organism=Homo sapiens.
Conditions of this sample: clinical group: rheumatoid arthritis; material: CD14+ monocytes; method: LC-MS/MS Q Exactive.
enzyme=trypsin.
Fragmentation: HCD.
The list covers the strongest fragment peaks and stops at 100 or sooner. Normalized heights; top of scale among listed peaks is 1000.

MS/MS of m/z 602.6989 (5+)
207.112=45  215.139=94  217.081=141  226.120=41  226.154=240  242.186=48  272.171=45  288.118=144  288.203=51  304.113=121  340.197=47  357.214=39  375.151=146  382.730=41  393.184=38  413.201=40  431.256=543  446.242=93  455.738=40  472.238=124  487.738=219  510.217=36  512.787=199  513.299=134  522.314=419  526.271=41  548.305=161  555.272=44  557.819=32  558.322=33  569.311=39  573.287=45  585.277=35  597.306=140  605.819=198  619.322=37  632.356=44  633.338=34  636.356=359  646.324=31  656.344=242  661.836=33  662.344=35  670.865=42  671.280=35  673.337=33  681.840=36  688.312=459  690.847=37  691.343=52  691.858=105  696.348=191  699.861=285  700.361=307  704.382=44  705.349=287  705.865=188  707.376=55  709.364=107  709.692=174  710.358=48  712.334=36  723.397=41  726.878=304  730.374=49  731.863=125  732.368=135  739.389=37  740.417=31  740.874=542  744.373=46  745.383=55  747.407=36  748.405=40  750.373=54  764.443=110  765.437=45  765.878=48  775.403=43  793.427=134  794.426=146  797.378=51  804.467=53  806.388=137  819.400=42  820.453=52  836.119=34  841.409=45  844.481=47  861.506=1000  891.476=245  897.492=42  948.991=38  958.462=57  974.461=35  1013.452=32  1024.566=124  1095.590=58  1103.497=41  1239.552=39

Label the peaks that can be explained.
288.203 [y(2)+]; 522.314 [y(4)+]; 636.356 [y(5)+]; 764.443 [y(6)+]; 382.730 [y(6)++]; 861.506 [y(7)+]; 431.256 [y(7)++]; 1024.566 [y(8)+]; 512.787 [y(8)++]; 1095.590 [y(9)+]; 548.305 [y(9)++]; 605.819 [y(10)++]; 656.344 [y(11)++]; 699.861 [y(12)++]; 709.364 [y(20)+++]; 242.186 [b(2)+]; 357.214 [b(3)+]; 472.238 [b(4)+]; 573.287 [b(5)+]; 688.312 [b(6)+]; 393.184 [b(7)++]; 661.836 [b(13)++]; 705.349 [b(14)++]; 740.874 [b(15)++]; 806.388 [b(16)++]; 619.322 [y(5)-NH3+]; 844.481 [y(7)-NH3+]; 597.306 [y(10)-NH3++]; 690.847 [y(12)-H2O++]; 691.343 [y(12)-NH3++]; 555.272 [b(5)-H2O+]; 671.280 [b(6)-NH3+]; 696.348 [b(14)-H2O++]; 731.863 [b(15)-H2O++]; 732.368 [b(15)-NH3++]; 797.378 [b(16)-H2O++]; 217.081 [internal DT]; 226.154 [internal PK]; 288.118 [internal TDA]; 304.113 [internal STD]; 340.197 [internal PKN]; 375.151 [internal STDA]; 413.201 [internal TDPV]; 526.271 [internal PRGAGS]; 662.344 [b(13)++ isotope]; 700.361 [y(12)++ isotope]

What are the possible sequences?
#1 KLDDTDPVPRGAGSAMSTDAYPKNPHLR (confidence 99%)

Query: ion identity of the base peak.
m/z 861.506 is y(7)+: the last 7 residues (PKNPHLR), charge 1+.

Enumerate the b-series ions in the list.
b2, b3, b4, b5, b6, b7, b13, b14, b15 and b16.

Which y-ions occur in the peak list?
y2, y4, y5, y6, y7, y8, y9, y10, y11, y12 and y20.

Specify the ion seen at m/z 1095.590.
m/z 1095.590 is assigned as y(9)+, that is, the last 9 residues (AYPKNPHLR), charge 1+.